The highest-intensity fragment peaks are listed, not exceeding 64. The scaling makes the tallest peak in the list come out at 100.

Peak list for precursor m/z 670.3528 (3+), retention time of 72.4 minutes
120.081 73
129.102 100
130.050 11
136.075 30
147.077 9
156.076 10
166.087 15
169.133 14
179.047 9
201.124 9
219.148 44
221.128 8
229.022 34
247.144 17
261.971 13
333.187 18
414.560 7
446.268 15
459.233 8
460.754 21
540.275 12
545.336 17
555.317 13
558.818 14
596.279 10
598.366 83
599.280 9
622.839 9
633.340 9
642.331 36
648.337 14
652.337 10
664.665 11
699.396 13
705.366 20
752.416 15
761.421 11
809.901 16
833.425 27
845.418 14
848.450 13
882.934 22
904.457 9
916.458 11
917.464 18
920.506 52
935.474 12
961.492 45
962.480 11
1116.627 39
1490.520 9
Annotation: {"y9": 961.492, "y7": 833.425, "y6": 705.366, "y3": 333.187, "b9-18": 917.464, "y5": 545.336, "y4": 446.268, "b6": 648.337, "b8": 848.450, "b9": 935.474, "b7": 761.421, "p-17^3+": 664.665, "y8": 904.457, "b9-18^2+": 459.233}
Peptide candidates:
- KGM(ox)TTLLSSLGAQC(cam)VIASR	99%
Intensity explained: 22%; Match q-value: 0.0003; Protein match: 2,4-dienoyl-CoA reductase [(3E)-enoyl-CoA-producing], mitochondrial (DECR1, Q16698); Position in protein: 73-91; Protein's organism: Homo sapiens; Precursor neutral mass: 2008.037 Da; Residues whose order the peaks leave open: K1-L6, A17-R19

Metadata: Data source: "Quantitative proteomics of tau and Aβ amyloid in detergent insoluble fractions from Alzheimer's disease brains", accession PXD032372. The sample originates from Homo sapiens. Experimental condition: material: frontal cortex; clinical group: Alzheimer's disease. The protease here was Lys-N. Acquired on Orbitrap Eclipse with HCD.